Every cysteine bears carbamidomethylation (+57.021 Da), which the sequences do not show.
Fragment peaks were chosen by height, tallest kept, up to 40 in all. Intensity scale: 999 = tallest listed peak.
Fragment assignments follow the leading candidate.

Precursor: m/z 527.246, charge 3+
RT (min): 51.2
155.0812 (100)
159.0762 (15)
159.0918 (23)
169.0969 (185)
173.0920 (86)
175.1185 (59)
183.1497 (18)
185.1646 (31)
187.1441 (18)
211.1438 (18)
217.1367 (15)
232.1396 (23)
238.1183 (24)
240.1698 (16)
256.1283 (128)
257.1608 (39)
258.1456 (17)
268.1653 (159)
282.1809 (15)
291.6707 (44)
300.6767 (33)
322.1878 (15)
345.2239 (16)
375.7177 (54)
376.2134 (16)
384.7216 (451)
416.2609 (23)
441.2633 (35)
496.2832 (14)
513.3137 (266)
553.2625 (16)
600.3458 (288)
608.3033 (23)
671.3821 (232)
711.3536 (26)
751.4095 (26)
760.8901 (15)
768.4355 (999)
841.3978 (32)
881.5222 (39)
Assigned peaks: y5 at 608.3033 | b3 +IHA at 322.1878 | y2-H2O at 257.1608 | y2-NH3 at 258.1456
Match: IHATCM(ox)ELDAFQK
Confidence: 0.60
Neutral mass: 1578.716 Da
Another precursor seems to contribute: ATLPASPAIGR, 2+, precursor 527.31. Ions: b2 at 173.0920 | y1 at 175.1185 | y2 at 232.1396 | y3 at 345.2239 | y4 at 416.2609 | y5 at 513.3137 | y6 at 600.3458 | y7 at 671.3821 | y8 at 768.4355 | y9 at 881.5222

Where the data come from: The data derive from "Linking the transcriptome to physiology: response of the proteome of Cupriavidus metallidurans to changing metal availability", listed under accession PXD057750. Organism of origin: Cupriavidus metallidurans CH34. Sample conditions: medium: Tris-buffered mineral salt medium with sodium gluconate. Digestion was done with trypsin. Fragmentation by HCD; spectra measured on Orbitrap Exploris 480.